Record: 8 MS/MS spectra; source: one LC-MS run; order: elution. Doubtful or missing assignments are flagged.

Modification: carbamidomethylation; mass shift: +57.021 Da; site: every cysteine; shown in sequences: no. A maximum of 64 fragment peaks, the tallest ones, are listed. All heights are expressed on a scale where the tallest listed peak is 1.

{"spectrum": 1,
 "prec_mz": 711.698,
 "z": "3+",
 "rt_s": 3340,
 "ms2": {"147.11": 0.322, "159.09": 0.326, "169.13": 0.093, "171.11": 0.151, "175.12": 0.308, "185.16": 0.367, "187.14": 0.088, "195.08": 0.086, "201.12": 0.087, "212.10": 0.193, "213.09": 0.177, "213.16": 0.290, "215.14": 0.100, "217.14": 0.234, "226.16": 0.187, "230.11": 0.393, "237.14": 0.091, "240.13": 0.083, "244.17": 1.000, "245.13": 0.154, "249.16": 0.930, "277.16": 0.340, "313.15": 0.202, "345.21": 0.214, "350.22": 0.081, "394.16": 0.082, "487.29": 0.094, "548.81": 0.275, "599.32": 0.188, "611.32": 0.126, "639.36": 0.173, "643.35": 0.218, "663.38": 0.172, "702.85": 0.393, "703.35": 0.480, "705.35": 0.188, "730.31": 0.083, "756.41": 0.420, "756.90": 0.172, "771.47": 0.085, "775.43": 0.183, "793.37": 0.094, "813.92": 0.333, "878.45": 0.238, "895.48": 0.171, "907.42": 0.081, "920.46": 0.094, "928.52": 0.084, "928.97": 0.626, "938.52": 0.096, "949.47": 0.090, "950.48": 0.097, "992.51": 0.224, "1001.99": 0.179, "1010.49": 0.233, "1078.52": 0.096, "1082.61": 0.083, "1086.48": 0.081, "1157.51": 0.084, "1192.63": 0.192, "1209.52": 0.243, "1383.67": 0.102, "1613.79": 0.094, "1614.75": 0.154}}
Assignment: IYTEN(+0.98)GESRPVDAIIETPK
Estimated probability: 95%
Formula: C93H149N23O34
Share of listed intensity explained: 41%
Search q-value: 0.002
Order not fixed by the main ion series: G6-E7, S8-R9, P10-D12, A13-E16
Labelled peaks:
147.11  y1
226.16  y2-H2O
244.17  y2
249.16  a2
277.16  b2
345.21  y3
394.16  internal YTE
663.38  y12²⁺
756.41  y14²⁺
771.47  y7
813.92  y15²⁺
878.45  y16²⁺
920.46  y17-NH3²⁺
928.97  y17²⁺
1001.99  y18-NH3²⁺
1010.49  y18²⁺
1082.61  y10

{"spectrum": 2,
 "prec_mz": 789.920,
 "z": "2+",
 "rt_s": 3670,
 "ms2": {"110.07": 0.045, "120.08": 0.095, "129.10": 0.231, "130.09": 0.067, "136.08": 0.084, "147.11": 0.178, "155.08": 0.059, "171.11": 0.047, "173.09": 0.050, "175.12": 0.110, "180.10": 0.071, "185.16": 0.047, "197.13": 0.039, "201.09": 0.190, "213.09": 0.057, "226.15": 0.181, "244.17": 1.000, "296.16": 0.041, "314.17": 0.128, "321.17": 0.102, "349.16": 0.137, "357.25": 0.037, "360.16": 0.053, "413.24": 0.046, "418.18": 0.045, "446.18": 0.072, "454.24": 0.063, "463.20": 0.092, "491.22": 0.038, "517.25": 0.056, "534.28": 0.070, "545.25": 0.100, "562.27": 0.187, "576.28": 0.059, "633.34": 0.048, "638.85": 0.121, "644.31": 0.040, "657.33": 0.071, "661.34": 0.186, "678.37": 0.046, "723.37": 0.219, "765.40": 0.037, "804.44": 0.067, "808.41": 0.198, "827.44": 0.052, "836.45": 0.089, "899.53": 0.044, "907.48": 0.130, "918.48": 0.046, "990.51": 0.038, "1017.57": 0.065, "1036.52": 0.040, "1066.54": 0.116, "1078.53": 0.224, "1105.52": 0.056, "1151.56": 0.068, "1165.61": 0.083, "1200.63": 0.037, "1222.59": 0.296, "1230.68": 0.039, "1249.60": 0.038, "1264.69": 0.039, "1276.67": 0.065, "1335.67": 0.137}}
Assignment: EAIVVTELPYSTQK at M+1
Estimated probability: 90%
Formula: C71H116N16O24
Share of listed intensity explained: 24%
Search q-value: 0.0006
Order not fixed by the main ion series: E1-A2, T6-E7, P9-Q13
Labelled peaks:
129.10  y1-H2O
130.09  y1-NH3
136.08  imm. Y
147.11  y1
173.09  a2
201.09  b2
296.16  b3-H2O
314.17  b3
413.24  b4
723.37  y6
836.45  y7
1066.54  y9
1165.61  y10
1264.69  y11

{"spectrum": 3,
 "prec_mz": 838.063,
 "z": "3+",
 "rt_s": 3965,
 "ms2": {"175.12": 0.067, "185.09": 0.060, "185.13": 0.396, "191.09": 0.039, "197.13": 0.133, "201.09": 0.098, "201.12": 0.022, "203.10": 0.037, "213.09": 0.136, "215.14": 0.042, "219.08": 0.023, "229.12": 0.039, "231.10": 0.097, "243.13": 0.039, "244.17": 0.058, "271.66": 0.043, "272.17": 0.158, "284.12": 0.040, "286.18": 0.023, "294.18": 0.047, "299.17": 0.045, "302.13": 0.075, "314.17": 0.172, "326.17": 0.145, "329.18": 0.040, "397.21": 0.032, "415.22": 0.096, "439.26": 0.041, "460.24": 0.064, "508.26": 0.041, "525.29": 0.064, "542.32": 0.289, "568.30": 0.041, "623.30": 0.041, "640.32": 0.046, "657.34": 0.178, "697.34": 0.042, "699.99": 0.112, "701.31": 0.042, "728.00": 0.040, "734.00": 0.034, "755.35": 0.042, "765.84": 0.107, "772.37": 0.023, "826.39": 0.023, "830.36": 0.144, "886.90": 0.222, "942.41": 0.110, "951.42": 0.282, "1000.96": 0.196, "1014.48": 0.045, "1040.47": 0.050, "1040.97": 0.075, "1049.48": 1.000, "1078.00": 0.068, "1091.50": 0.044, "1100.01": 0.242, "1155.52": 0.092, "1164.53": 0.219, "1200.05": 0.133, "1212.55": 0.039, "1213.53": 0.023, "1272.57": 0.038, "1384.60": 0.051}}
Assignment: LAETPVELEEEEEE(+14.02)VDDNRPR
Estimated probability: 40%
Competing matches: LAETPVELEEEE(+14.02)EEVDDNRPR [15%]; LAETPVELEEEEE(+14.02)EVDDNRPR [15%]; LAETPVELEEE(+14.02)EEEVDDNRPR [10%]; other [20%]
Same sequence; the site is what is uncertain.
Labelled peaks (first sequence):
175.12  y1
185.13  b2
197.13  internal PV
201.09  internal AE
201.12  internal VE-CO
203.10  internal ET-CO
213.09  internal ET-H2O
215.14  internal EL-CO
229.12  internal VE
231.10  internal ET
243.13  internal EL
271.66  y4²⁺
272.17  y2
284.12  internal AET-H2O
286.18  a3
302.13  internal AET
314.17  b3
326.17  internal PVE
329.18  y5²⁺
397.21  b4-H2O
415.22  b4
439.26  internal PVEL
525.29  y4-NH3
542.32  y4
568.30  internal PVELE
640.32  y5-NH3
657.34  y5
697.34  internal PVELEE
701.31  y11²⁺
755.35  y6-NH3
765.84  y12²⁺
772.37  y6
830.36  y13²⁺
886.90  y14²⁺
942.41  y15-H2O²⁺
951.42  y15²⁺
1000.96  y16²⁺
1040.47  y17-H2O²⁺
1040.97  y17-NH3²⁺
1049.48  y17²⁺
1091.50  y18-NH3²⁺
1100.01  y18²⁺
1155.52  y19-H2O²⁺
1164.53  y19²⁺
1200.05  y20²⁺
1384.60  y11-NH3

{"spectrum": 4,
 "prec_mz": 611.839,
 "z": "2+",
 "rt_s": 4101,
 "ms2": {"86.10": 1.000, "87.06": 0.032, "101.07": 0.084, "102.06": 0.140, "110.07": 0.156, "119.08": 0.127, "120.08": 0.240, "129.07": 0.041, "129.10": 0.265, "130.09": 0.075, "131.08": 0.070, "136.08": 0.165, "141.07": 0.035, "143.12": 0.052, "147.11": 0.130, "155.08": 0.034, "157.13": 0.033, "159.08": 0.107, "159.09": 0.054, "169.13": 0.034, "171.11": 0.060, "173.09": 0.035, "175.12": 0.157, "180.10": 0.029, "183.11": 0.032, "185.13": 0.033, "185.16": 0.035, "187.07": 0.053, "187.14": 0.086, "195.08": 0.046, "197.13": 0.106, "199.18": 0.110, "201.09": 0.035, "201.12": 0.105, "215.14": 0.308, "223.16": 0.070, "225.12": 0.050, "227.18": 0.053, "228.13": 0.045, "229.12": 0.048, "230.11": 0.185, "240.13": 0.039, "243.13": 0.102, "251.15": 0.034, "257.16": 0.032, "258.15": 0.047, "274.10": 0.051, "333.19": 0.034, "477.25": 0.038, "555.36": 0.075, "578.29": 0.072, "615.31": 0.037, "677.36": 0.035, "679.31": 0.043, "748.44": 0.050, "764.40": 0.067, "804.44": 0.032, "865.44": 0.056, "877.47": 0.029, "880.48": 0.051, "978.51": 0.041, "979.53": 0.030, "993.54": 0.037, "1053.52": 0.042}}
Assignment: ELLTSVTGSWK at M+2
Estimated probability: 90%
Formula: C55H89N13O18
Share of listed intensity explained: 45%
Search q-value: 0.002
Order not fixed by the main ion series: E1-L2, G8-S9
Labelled peaks:
86.10  imm. L/I
102.06  a1
129.10  y1-H2O
130.09  y1-NH3
147.11  y1
159.09  imm. W
215.14  a2
225.12  b2-H2O
240.13  internal VTG-H2O
243.13  b2
258.15  internal VTG
333.19  y2
477.25  y4
578.29  y5
677.36  y6
764.40  y7
865.44  y8
978.51  y9

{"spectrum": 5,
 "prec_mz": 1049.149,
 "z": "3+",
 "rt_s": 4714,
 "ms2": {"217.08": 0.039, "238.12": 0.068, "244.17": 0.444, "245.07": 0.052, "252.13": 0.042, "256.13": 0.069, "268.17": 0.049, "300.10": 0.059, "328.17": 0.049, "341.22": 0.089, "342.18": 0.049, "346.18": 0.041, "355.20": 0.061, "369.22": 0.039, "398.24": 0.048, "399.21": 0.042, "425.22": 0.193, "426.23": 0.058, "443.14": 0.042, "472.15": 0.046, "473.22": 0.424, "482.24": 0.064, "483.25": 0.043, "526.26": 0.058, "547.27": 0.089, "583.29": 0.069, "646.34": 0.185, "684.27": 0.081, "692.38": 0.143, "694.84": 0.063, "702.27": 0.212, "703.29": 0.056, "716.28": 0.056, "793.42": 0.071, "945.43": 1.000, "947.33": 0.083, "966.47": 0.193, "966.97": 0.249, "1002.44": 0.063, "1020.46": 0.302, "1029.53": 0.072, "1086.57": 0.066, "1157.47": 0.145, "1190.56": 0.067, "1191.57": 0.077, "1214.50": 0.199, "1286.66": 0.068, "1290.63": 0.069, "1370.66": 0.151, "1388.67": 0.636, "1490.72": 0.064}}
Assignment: LDDEEGGCAPLGPPFTTPTGIGW(+15.99)DVSSEPK
Estimated probability: 40%
Competing matches: other [60%]
Labelled peaks:
217.08  internal SE
238.12  internal PTG-H2O
244.17  y2
245.07  internal DE
252.13  internal GPP
256.13  internal PTG
268.17  internal PLG
328.17  internal PFT-H2O
342.18  internal PPF
346.18  internal PFT
355.20  y3-H2O
399.21  internal GPPF
473.22  y8-H2O²⁺
547.27  y5
646.34  y6
694.84  y13²⁺
716.28  b7
945.43  y8-H2O
947.33  b9
966.47  y18²⁺
966.97  y18²⁺+i
1002.44  y9-H2O
1020.46  y9
1157.47  b11
1190.56  y11
1191.57  y11+i
1214.50  b12
1370.66  y13-H2O
1388.67  y13

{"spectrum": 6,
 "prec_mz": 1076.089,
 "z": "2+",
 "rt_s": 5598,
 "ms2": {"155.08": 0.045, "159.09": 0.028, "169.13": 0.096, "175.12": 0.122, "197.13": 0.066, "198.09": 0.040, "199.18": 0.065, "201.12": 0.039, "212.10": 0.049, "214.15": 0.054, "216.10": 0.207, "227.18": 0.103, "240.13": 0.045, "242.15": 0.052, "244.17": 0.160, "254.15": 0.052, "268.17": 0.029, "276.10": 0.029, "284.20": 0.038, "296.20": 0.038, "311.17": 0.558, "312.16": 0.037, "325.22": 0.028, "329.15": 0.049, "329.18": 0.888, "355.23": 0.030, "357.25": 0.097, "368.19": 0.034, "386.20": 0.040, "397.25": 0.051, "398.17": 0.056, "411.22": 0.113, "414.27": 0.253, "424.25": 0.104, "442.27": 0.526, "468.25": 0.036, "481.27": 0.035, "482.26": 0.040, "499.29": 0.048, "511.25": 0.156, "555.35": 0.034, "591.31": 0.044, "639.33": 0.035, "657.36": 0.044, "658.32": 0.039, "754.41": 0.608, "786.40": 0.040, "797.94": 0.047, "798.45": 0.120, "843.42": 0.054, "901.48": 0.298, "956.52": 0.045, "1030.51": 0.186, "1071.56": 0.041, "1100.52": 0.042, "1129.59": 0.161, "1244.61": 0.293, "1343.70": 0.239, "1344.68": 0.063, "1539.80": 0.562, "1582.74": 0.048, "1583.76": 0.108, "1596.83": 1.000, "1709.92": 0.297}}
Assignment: ISQIIGPVVDVEFPNGELPK
Estimated probability: 95%
Formula: C99H159N23O30
Share of listed intensity explained: 86%
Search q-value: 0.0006
Order not fixed by the main ion series: I1-S2, P7-V8, N15-E17, P19-K20
Labelled peaks:
155.08  internal GP
169.13  internal PV-CO
197.13  internal PV
198.09  internal SQ-H2O
199.18  internal II-CO
201.12  b2
212.10  internal PN
214.15  internal QI-CO
216.10  internal SQ
227.18  internal II
242.15  internal QI
244.17  y2
254.15  internal GPV
268.17  internal IGP
284.20  internal IIG
296.20  internal PVV
311.17  b3-H2O
312.16  b3-NH3
329.18  b3
355.23  internal QII
357.25  y3
398.17  internal PNGE
411.22  internal PVVD
414.27  a4
424.25  b4-H2O
442.27  b4
511.25  internal PNGEL
555.35  b5
639.33  internal PVVDVE
657.36  y6
754.41  y7
901.48  y8
1030.51  y9
1129.59  y10
1244.61  y11
1343.70  y12
1539.80  y14
1596.83  y15
1709.92  y16

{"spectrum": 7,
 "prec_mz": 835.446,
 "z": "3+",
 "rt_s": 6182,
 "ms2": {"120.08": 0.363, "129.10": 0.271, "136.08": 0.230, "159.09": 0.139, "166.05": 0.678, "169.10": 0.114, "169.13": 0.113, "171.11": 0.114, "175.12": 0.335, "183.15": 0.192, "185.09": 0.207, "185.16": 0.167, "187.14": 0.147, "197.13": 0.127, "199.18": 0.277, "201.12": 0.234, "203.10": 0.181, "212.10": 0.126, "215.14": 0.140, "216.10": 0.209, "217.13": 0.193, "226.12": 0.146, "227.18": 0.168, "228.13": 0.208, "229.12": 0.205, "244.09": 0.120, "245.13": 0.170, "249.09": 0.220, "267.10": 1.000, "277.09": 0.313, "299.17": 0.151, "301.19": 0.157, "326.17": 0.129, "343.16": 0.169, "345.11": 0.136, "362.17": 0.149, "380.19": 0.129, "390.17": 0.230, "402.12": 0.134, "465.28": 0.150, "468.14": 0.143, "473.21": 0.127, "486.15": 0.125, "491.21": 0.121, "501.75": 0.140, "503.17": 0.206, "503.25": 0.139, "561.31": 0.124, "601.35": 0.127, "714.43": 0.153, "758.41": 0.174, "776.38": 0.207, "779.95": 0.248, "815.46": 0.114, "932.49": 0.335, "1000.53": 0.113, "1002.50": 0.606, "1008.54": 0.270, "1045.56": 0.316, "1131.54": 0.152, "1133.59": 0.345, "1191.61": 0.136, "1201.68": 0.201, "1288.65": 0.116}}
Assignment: VELSNLSQASINLPFISVSSDGPK at M+2
Estimated probability: 55%
Competing matches: other [45%]
Labelled peaks:
120.08  imm. F
129.10  y1-H2O
201.12  a2
229.12  b2
301.19  y3
503.25  y5
776.38  y8
1133.59  y11

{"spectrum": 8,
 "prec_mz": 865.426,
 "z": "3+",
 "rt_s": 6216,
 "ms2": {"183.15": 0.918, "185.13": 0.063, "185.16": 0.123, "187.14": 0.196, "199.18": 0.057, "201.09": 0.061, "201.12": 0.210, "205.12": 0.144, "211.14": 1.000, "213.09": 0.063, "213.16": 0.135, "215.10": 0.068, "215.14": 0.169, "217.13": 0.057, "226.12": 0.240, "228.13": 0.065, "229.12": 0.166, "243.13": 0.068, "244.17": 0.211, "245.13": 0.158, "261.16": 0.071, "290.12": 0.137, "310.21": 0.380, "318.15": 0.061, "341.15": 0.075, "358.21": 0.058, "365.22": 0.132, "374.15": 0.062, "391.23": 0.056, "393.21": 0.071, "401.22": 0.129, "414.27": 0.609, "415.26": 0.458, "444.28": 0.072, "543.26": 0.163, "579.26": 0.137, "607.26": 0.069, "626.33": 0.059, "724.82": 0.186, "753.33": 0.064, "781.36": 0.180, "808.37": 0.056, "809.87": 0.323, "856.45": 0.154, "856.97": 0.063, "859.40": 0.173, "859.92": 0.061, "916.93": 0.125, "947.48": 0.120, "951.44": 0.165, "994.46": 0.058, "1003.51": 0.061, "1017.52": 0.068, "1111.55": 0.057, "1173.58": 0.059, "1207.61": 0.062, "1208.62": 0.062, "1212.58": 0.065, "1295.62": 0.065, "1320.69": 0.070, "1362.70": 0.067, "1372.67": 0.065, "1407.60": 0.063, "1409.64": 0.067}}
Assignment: AAMM(+31.99)GITGM(+15.99)ITHNALGVDSLFPIVS
Estimated probability: 15%
Competing matches: AAM(+15.99)M(+31.99)GITGMITHNALGVDSLFPIVS [10%]; AAM(+31.99)MGITGM(+15.99)ITHNALGVDSLFPIVS [10%]; other [65%]
Same sequence; the site is what is uncertain.
Labelled peaks (first sequence):
205.12  y2
415.26  y4
579.26  a6
607.26  b6
724.82  b14²⁺
781.36  b15²⁺
809.87  b16²⁺
916.93  b18²⁺
951.44  b19-H2O²⁺

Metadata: Sample from Phaeocystis antarctica. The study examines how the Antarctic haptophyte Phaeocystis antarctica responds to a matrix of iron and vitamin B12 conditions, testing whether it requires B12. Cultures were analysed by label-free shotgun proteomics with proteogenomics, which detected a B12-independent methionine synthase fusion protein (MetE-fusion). The proteins were cleaved with trypsin. Which instrument? Q Exactive.